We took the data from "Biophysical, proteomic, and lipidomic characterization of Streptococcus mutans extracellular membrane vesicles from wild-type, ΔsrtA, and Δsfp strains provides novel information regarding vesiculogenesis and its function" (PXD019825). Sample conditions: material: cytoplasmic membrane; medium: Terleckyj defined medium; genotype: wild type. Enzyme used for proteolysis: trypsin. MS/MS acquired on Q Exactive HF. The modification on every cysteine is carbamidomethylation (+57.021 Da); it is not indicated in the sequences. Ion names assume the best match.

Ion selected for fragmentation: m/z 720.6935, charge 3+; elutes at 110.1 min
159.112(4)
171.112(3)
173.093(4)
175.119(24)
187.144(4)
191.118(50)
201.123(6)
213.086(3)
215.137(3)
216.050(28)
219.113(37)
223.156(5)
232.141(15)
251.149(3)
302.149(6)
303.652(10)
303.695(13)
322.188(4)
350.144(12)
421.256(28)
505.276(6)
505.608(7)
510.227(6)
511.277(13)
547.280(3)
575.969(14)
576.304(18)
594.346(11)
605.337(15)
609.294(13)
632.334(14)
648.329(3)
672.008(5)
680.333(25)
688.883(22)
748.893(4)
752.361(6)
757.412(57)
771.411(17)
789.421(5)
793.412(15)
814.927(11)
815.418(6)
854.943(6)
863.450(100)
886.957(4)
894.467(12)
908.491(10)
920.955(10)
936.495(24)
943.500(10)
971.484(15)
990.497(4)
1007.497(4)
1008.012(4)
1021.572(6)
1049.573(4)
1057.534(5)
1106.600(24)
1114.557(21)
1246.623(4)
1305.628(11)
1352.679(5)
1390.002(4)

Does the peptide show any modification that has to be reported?
No.

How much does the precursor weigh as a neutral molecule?
Evaluating 3 × (m/z − 1.00728) gives 2159.059 Da.

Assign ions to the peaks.
y1 +R 175.119, y3 +FV 421.256, y8 2+ 511.277, y10 2+ +IE 632.334, y11 2+ +I 688.883, y12 2+ +H 757.412, y13 2+ +D 814.927, y14 2+ +P 863.450, y15 2+ +D 920.955, y16 2+ +T 971.484, b2 +FA 219.113, y12-NH3 2+ 748.893, y14-NH3 2+ 854.943, b3-H2O 302.149, a2 191.118, internal-AT 173.093, internal-SL 201.123, internal-DP 213.086, internal-HI-CO 223.156, internal-HI 251.149, internal-PDH 350.144

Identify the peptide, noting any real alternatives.
FATDPDHIIESLREDFVR
Est. probability: 0.99

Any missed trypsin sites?
Total missed: 1 (after R13).

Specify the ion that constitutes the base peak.
m/z 863.450 is labelled y14 2+, which refers to the last 14 residues (PDHIIESLREDFVR), charge 2+.